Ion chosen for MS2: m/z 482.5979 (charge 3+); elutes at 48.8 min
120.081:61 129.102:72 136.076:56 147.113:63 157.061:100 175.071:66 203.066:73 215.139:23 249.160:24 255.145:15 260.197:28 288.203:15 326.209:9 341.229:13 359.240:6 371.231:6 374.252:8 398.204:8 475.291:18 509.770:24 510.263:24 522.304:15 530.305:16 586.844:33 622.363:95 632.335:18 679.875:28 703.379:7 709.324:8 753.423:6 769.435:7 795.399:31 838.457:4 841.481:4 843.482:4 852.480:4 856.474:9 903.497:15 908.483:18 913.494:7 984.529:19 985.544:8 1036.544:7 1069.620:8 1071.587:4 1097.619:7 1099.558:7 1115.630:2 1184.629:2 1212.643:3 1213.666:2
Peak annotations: y11(2+) (622.363), b2 (203.066), y1-H2O (129.102), a2 (175.071), y1 (147.113), y10(2+) (586.844), y2 (260.197), y12(2+) (679.875), y4 (475.291), y9(2+) (530.305), y8 (903.497), internal ALR (341.229), b7 (753.423), y3-NH3 (371.231)
Sequences that fit:
#1 SDALRPLSMSQLK - 0.99
PTMs: none; Chemical formula: C61H108N18O20S; Precursor error: +0.7 ppm; Intensity explained: 48%; Bonds covered: 9 of 12; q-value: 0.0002; From protein: DNA repair and recombination protein RAD54B (Rad54b, Q6PFE3); Neutral mass: 1444.772 Da
Probable co-eluting peptide: ELAVQIYEEARK, 3+, precursor 483.60. Ions: y3 (374.252), y5 (632.335), y6 (795.399), y7 (908.483), y8 (1036.544)

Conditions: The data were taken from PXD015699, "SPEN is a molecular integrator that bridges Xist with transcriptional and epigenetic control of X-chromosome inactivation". The material is from Mus musculus. Sample details: material: nuclear extract; extract: GFP-trap immunoprecipitate. Protease used: trypsin. MS2 spectra: HCD, acquired on Q Exactive HF-X.